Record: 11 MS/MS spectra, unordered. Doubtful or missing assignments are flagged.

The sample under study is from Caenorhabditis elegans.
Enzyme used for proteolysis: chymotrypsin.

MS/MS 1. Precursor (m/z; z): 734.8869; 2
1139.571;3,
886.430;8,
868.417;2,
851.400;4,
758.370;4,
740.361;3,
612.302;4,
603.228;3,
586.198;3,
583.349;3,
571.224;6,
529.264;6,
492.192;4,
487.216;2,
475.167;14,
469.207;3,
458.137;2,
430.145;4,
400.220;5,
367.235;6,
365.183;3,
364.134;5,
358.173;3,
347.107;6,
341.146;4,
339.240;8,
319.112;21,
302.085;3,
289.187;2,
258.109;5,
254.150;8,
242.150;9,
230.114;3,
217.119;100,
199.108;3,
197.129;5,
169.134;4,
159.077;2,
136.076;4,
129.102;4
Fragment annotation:
mz,ion
217.12,y2 +PT
583.35,y6
159.08,b2 +SA
400.22,b4 +LQ
529.26,b5 +E
758.37,b7 +TQ
886.43,b8 +Q
1139.57,b11 +PVG
199.11,y2-H2O
254.15,b3-H2O
612.30,b6-H2O
740.36,b7-H2O
868.42,b8-H2O
169.13,internal PV-CO
197.13,internal PV
230.11,internal TQ
242.15,internal LQ
258.11,internal QE
358.17,internal TQQ
367.24,internal PVGL
487.22,internal QETQ
Hits:
1. SALQETQQPVGLPT, 0.99
Chemical formula: C63H105N17O23; Mass error: +1.6 ppm; Source protein: Membrane transporter protein (CELE_W03D8.9, O45006); Peptide ends: one end was not made by the enzyme

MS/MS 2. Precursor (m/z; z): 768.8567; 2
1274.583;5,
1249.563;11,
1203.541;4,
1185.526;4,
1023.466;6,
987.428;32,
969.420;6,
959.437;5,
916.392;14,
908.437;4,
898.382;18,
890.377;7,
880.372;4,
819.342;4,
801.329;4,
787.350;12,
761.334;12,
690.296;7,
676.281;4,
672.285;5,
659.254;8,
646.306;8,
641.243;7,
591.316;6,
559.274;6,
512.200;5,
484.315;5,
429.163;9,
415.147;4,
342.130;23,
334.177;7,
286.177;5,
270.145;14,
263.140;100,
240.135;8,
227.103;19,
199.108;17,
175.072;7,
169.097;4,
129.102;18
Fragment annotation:
mz,ion
263.14,y2 +PF
334.18,y3 +A
591.32,y5 +KE
908.44,y8 +STE
1023.47,y9 +D
1249.56,y11 +PE
175.07,b2 +SS
1203.54,b11
1274.58,b12 +A
270.15,b3-H2O
1185.53,b11-H2O
342.13,internal PED
429.16,internal PEDS
659.25,internal PEDSTE
Hits:
1. SSLPEDSTEKEAPF, 0.99
Chemical formula: C66H101N15O27; Mass error: -0.2 ppm; Source protein: DNA-directed RNA polymerase RpoA/D/Rpb3-type domain-containing protein (rpb-3, Q93338); Peptide ends: one end was not made by the enzyme

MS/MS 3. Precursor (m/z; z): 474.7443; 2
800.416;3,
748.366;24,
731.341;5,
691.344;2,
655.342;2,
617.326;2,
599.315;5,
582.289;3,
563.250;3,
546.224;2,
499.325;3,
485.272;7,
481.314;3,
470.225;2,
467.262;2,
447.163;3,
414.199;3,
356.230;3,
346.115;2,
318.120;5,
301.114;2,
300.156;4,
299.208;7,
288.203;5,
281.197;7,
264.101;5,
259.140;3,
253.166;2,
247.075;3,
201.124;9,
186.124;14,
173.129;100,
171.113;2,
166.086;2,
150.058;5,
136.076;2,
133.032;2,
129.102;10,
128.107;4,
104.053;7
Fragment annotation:
mz,ion
150.06,y1 +M
264.10,y2 +N
563.25,y5 +LGE
691.34,y6 +K
748.37,y7 +G
201.12,b2 +SI
499.33,b5 +GKL
247.08,y2-NH3
546.22,y5-NH3
731.34,y7-NH3
481.31,b5-H2O
173.13,a2
171.11,internal IG
186.12,internal GK
299.21,internal IGK
300.16,internal LGE
301.11,internal GEN
356.23,internal GKLG
414.20,internal LGEN
104.05,imm(M)
Hits:
1. SIGKLGENM, 0.60
2. GKLGENMTV, 0.40

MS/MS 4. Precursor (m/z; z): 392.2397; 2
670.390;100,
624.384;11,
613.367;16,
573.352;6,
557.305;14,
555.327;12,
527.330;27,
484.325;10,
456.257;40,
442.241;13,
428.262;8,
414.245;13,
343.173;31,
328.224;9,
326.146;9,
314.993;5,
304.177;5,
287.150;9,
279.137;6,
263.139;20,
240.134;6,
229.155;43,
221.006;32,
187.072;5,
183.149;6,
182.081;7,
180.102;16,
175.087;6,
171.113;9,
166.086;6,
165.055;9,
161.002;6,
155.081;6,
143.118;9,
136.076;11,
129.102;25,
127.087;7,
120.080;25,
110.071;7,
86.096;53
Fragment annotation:
mz,ion
229.16,y2 +PI
328.22,y3 +V
484.33,y4 +R
613.37,y5 +E
670.39,y6 +G
171.11,b2 +LG
456.26,b4 +ER
555.33,b5 +V
143.12,a2
428.26,a4
527.33,a5
187.07,internal GE
343.17,internal GER
442.24,internal GERV
86.10,imm(L/I)
Hits:
1. LGERVPI, 0.85
2. LGERLPV, 0.10
Chemical formula: C35H62N10O10; Mass error: -0.2 ppm; Source protein: Uncharacterized protein R144.12 (R144.12, Q629J5); Peptide ends: one end was not made by the enzyme

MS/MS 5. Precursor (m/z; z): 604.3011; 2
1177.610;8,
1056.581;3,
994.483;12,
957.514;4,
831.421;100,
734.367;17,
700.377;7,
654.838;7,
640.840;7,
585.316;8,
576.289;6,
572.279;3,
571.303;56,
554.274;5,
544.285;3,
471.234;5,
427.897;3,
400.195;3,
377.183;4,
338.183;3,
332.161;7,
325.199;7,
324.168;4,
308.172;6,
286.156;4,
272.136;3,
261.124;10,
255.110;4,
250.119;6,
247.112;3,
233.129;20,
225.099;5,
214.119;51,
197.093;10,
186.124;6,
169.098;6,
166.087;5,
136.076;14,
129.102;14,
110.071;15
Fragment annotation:
mz,ion
247.11,y2 +PM
571.30,y5 +PAR
286.16,y5++
734.37,y6 +Y
831.42,y7 +P
994.48,y8 +Y
214.12,b2 +VN
377.18,b3 +Y
554.27,y5-NH3
197.09,b2-NH3
186.12,a2
169.10,internal PA
233.13,internal YP-CO
261.12,internal YP
325.20,internal PAR
332.16,internal YPA
585.32,internal PYPAR
136.08,imm(Y)
Hits:
1. VNYPYPARPM, 0.99
Chemical formula: C56H82N14O14S; Mass error: +1.7 ppm; Source protein: ATP synthase F(0) complex subunit B2, mitochondrial (asb-2, Q19126); Peptide ends: one end was not made by the enzyme

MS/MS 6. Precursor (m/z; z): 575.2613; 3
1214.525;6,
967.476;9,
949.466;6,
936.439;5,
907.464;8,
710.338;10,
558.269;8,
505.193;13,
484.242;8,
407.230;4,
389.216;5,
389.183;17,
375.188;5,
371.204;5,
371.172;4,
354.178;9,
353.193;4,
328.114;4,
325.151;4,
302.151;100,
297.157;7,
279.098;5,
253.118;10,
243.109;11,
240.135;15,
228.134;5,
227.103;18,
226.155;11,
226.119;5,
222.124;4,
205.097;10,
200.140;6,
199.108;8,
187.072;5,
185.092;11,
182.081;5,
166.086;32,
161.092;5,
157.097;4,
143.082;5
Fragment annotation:
mz,ion
166.09,y1 +F
253.12,y2 +S
967.48,b8
484.24,b8++
240.14,b2-H2O
949.47,b8-H2O
Hits:
1. EKPKEEPEPEYDSF, 0.60

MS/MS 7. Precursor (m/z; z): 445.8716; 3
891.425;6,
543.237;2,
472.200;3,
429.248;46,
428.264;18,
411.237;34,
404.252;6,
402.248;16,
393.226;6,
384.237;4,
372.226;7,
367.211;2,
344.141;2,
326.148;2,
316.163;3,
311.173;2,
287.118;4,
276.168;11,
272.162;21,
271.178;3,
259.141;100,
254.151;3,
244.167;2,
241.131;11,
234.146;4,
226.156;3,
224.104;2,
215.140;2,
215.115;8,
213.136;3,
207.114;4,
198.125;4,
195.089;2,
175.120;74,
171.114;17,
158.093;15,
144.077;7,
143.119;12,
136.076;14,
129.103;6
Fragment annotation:
mz,ion
287.12,y2 +HM
344.14,y3 +G
472.20,y5 +GA
543.24,y6 +A
207.11,a2
136.08,imm(Y)
Hits:
1. YASKVEDAGAGHM, 0.70

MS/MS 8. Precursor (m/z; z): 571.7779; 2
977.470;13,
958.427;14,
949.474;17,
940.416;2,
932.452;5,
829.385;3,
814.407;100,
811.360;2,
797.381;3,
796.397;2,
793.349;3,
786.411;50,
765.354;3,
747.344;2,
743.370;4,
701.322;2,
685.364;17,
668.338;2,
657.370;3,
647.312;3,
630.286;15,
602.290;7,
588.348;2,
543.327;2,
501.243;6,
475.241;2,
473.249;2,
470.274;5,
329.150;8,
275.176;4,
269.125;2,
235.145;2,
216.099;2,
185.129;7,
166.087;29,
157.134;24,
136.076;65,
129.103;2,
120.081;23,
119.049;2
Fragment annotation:
mz,ion
166.09,y1 +F
329.15,y2 +Y
829.39,y6
958.43,y7 +E
185.13,b2 +AI
470.27,b4 +ER
685.36,b6 +TN
814.41,b7 +E
977.47,b8 +Y
940.42,y7-H2O
668.34,b6-NH3
796.40,b7-H2O
797.38,b7-NH3
157.13,a2
657.37,a6
786.41,a7
949.47,a8
216.10,internal TN
501.24,internal ERTN
120.08,imm(F)
136.08,imm(Y)
Hits:
1. AIERTNEYF, 0.99
Chemical formula: C51H75N13O17; Mass error: +0.8 ppm; Source protein: Small ribosomal subunit protein eS4 (rps-4, Q9N3X2); Peptide ends: one end was not made by the enzyme

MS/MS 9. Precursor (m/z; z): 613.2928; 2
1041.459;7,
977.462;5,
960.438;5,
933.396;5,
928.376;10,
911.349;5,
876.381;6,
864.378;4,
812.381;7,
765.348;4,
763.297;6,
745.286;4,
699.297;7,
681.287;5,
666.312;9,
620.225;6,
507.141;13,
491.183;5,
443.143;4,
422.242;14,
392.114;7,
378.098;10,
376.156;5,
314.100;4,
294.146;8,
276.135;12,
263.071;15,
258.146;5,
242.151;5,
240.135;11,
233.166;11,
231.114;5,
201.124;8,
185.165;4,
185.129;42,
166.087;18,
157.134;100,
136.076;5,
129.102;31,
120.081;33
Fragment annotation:
mz,ion
166.09,y1 +F
294.15,y2 +Q
422.24,y3 +K
666.31,y5 +DE
928.38,y7 +DM(+15.99)
1041.46,y8 +L
185.13,b2 +AI
276.14,y2-H2O
864.38,y7-CH4SO
911.35,y7-NH3
977.46,y8-CH4SO
157.13,a2
240.14,internal EK-H2O
258.15,internal EK
263.07,internal DM(+15.99)
376.16,internal LDM(+15.99)
378.10,internal DM(+15.99)D
392.11,internal M(+15.99)DE
491.18,internal LDM(+15.99)D
507.14,internal DM(+15.99)DE
120.08,imm(F)
Hits:
1. AILDM(+15.99)DEKQF, 0.99
Chemical formula: C53H84N12O19S; Mass error: +1.1 ppm; Source protein: Proteasome activator complex subunit 3 (psme-3, Q95PZ7); Peptide ends: one end was not made by the enzyme

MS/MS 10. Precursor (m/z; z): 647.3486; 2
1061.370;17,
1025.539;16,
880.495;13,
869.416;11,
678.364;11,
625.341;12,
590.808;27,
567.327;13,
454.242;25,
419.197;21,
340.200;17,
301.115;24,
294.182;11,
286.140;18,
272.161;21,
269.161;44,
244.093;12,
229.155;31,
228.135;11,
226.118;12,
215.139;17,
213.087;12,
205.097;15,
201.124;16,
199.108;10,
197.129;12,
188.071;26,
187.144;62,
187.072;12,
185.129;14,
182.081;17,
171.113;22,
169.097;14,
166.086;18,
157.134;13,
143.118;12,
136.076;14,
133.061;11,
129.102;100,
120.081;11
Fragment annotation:
mz,ion
269.16,y2 +HL
340.20,y3 +A
454.24,y4 +N
567.33,y5 +I
880.50,y8 +ANK
590.81,y11++ +GDQ
171.11,b2 +LG
286.14,b3 +D
1025.54,b10
143.12,a2
301.12,internal GDQ
Hits:
1. LGDQANKINAHL, 0.99
Chemical formula: C55H92N18O18; Mass error: -0.8 ppm; Source protein: Histone H1.4 (hil-4, O17536); Peptide ends: one end was not made by the enzyme

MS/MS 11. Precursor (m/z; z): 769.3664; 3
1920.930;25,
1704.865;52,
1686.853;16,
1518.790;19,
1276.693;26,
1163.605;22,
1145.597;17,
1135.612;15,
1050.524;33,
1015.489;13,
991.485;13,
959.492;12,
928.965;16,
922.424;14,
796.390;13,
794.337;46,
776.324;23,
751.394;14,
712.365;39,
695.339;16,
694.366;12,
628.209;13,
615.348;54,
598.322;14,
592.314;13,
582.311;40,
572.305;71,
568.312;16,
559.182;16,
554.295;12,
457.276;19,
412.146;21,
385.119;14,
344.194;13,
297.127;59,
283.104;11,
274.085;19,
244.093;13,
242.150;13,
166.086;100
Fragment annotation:
mz,ion
166.09,y1 +F
297.13,y2 +M
344.19,b3 +KNT
457.28,b4 +L
572.31,b5 +D
794.34,b7 +C(+47.98)A
922.42,b8 +K
1050.52,b9 +K
1163.61,b10 +I
582.31,b10++
1276.69,b11 +I
1518.79,b13 +QN
1704.87,b15 +EG
554.30,b5-H2O
776.32,b7-H2O
1145.60,b10-H2O
694.37,b12-NH3++
751.39,b13-NH3++
1686.85,b15-H2O
1920.93,b17-H2O
1135.61,a10
242.15,internal IQ
244.09,internal NE
Hits:
1. KNTLDC(+47.98)AKKIIQNEGM(+15.99)SAMF, 0.85
Chemical formula: C95H160N26O34S3; Mass error: +0.9 ppm; Source protein: ADP/ATP translocase (ant-1.1, O45865)